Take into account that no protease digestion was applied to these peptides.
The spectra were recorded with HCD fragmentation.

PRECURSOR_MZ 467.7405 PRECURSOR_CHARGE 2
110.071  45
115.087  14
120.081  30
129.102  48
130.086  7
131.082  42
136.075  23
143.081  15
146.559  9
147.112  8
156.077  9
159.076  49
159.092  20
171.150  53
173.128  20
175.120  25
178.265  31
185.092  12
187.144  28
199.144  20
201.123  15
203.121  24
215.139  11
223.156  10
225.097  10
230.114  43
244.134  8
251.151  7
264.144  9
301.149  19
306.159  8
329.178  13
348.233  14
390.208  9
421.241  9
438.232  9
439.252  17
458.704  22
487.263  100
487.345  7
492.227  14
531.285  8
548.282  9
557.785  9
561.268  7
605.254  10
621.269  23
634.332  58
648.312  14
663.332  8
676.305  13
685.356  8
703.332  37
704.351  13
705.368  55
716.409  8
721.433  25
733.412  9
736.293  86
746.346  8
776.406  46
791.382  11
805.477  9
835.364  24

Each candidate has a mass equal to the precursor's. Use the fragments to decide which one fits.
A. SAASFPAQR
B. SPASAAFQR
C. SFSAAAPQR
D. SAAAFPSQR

SAAAFPSQR, candidate D. b and y ions matched in the spectrum: 6 for A, 2 for B, 1 for C and 10 for D.

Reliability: almost certain, 99%
Matched peaks: immonium F (120.081), a2 (131.082), b2 (159.076), y1 (175.120), b3 (230.114), y4(2+) (244.134), b4 (301.149), y3 (390.208), y4 (487.263), y5 (634.332), y6 (705.368), y7 (776.406)